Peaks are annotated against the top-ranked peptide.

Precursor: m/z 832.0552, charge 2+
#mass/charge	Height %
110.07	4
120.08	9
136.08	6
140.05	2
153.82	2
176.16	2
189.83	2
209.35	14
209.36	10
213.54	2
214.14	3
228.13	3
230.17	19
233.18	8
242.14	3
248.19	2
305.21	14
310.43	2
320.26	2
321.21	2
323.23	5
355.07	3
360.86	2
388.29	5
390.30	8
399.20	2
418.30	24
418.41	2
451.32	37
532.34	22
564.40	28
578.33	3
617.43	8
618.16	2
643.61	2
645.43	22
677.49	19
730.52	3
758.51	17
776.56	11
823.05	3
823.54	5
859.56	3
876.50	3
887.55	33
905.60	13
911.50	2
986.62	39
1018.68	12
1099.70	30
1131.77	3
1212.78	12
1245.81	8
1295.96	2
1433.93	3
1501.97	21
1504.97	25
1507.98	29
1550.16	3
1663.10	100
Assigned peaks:
y1	451.32
y2	564.40
y3	677.49
y4	776.56
y5	905.60
y6	1018.68
y7	1131.77
y8	1245.81
b1	418.30
b2	532.34
b3	645.43
b4	758.51
b5	887.55
b6	986.62
b7	1099.70
b8	1212.78
a1	390.30
a3	617.43
a4	730.52
a5	859.56
precursor-H2O(2+)	823.05
precursor-NH3(2+)	823.54
precursor	1663.10
internal-NI	228.13
whole tag	305.21
Likeliest peptide: [+304.2071]-LNILEVILK[+304.2071] (high, 99%)
Molecular formula: C66[13C]14H141N13[15N]4O19
Calculated monoisotopic mass: 1662.0941 Da
Intensity explained: 69%
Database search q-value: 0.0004
From protein: dolichyl-phosphate-mannose--protein mannosyltransferase (TMTC4, A0A9F2Q3W2)
Observed mass: 1662.096 Da
Stretches of unproven order: none

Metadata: Sample origin: Python bivittatus. Recorded for this sample: material: heart ventricle tissue; mixed: pooled feeding timepoints (TMT multiplex). Enzyme used for proteolysis: trypsin. Which instrument? Q Exactive HF-X. Processing: isotope clusters collapsed and converted to charge 1; other peaks left as measured.